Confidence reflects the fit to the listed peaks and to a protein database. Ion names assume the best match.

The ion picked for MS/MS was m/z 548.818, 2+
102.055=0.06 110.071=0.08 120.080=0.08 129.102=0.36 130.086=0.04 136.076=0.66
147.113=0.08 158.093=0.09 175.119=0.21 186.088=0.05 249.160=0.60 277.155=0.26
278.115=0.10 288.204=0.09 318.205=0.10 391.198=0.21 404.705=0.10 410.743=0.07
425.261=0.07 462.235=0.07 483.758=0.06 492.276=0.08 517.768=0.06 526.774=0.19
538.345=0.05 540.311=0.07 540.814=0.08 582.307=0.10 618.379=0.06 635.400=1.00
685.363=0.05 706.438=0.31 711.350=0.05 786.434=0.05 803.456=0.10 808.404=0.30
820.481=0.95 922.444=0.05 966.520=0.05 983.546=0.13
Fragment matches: 175.119 is y1; 288.204 is y2; 425.261 is y3; 538.345 is y4; 635.400 is y5; 318.205 is y5++; 706.438 is y6; 820.481 is y7; 410.743 is y7++; 983.546 is y8; 492.276 is y8++; 277.155 is b2; 391.198 is b3; 462.235 is b4; 158.093 is y1-NH3; 618.379 is y5-NH3; 803.456 is y7-NH3; 966.520 is y8-NH3; 483.758 is y8-NH3++; 249.160 is a2; 186.088 is int. NA; 278.115 is int. YN; 110.071 is imm. H; 136.076 is imm. Y
Possible identities:
1. LYNAPLHLR 99%
Modified residues: none
Matched intensity: 76%
Bond coverage: 8 of 8
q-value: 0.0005
Source protein: Large ribosomal subunit protein uL24 (rpl24, Q6LXE2)
Taxon: Methanococcus maripaludis
Order taken from the database: none

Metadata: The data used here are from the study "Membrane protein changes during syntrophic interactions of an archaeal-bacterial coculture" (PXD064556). The study covers Nitratidesulfovibrio vulgaris str. Hildenborough and Methanococcus maripaludis S2. Experimental condition: treatment: monoculture; material: whole cells; medium: CCMA medium, anaerobic, 37 °C; time: stationary phase. For digestion, trypsin was used. Tandem mass spectra were obtained on Orbitrap Exploris 480 by means of HCD fragmentation.